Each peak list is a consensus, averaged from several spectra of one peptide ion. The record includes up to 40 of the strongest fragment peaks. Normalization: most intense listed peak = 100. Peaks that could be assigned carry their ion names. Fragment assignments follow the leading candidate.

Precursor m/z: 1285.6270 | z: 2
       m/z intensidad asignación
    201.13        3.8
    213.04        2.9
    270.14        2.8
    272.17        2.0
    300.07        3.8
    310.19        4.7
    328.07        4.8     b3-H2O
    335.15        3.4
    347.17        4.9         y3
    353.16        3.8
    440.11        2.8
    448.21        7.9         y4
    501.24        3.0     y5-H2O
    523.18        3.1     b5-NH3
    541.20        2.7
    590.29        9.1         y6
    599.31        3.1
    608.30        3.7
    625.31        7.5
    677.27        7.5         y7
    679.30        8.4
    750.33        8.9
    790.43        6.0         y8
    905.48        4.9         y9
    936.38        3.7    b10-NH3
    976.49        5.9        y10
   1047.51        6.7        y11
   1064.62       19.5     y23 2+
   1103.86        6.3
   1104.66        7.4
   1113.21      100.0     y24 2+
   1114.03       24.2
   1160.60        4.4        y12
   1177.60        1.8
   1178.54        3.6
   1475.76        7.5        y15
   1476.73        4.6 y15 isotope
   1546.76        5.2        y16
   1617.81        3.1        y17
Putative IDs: {"(+42.01)-SSEPPPASSAAAGEELAADLSAATLSK": "confident, 99%"}
Formula: C108H176N28O44
Monoisotopic mass: 2569.2395 Da
Stretches of unproven order: S1-E3, P5-A10, G13-E15, L25-K27

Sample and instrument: Sample origin: Zea mays. Fragment ions were generated by HCD. Fragment masses are of low resolution, good to about 0.5 m/z.